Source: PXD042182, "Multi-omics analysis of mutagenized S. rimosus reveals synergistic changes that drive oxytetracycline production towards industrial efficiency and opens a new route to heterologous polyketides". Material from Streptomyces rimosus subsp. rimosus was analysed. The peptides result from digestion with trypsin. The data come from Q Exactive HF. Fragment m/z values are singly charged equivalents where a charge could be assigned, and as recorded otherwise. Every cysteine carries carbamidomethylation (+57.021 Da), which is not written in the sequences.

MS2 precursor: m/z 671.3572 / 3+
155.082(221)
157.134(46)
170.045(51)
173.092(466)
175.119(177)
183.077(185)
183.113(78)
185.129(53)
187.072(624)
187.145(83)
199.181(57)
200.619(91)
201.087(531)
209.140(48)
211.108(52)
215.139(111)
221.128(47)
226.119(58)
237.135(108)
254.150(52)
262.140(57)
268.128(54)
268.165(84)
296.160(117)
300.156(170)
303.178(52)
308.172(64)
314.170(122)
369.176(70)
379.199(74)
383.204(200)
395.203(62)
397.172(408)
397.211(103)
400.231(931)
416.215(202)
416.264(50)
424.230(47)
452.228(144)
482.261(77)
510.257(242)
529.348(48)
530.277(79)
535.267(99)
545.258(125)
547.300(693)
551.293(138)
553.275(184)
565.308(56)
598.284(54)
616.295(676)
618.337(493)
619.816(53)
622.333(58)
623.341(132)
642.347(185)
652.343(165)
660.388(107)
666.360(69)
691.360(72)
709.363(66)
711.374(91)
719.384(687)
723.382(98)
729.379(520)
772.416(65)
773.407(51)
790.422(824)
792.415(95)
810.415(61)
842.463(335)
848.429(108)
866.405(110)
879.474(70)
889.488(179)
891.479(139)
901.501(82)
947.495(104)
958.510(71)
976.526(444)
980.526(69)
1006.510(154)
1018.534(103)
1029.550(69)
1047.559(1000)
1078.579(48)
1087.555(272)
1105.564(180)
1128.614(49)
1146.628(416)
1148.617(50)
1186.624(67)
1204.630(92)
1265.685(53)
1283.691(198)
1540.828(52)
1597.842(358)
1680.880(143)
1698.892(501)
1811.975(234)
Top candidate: EALTGSGIHVASVATAFPAGR, 0.99
Modifications: none
Molecular formula: C88H142N26O28
Calculated monoisotopic mass: 2011.0487 Da
Precursor error: +0.5 ppm
Matched intensity: 68%
Bond coverage: 17 of 20
Protein: Deoxyribose-phosphate aldolase (deoC, A0ABY3YZE3)
Protein positions: 121-141
Fragment annotation: [(175.119, "y1"), (303.178, "y3"), (400.231, "y4"), (200.619, "y4^2"), (547.300, "y5"), (618.337, "y6"), (719.384, "y7"), (790.422, "y8"), (889.488, "y9"), (976.526, "y10"), (1047.559, "y11"), (1146.628, "y12"), (1283.691, "y13"), (642.347, "y13^2"), (1540.828, "y16"), (1597.842, "y17"), (1698.892, "y18"), (1811.975, "y19"), (201.087, "b2"), (314.170, "b3"), (616.295, "b7"), (729.379, "b8"), (383.204, "y4-NH3"), (530.277, "y5-NH3"), (772.416, "y8-H2O"), (958.510, "y10-H2O"), (1029.550, "y11-H2O"), (1128.614, "y12-H2O"), (565.308, "y12-NH3^2"), (1265.685, "y13-H2O"), (1680.880, "y18-H2O"), (183.077, "b2-H2O"), (296.160, "b3-H2O"), (397.211, "b4-H2O"), (598.284, "b7-H2O"), (711.374, "b8-H2O"), (848.429, "b9-H2O"), (947.495, "b10-H2O"), (1018.534, "b11-H2O"), (1105.564, "b12-H2O"), (1204.630, "b13-H2O"), (173.092, "a2"), (157.134, "internal AL-CO"), (185.129, "internal AL"), (187.145, "internal LT-CO"), (209.140, "internal HV-CO"), (215.139, "internal LT"), (226.119, "internal PAG"), (237.135, "internal HV"), (308.172, "internal GIH"), (395.203, "internal SGIH")]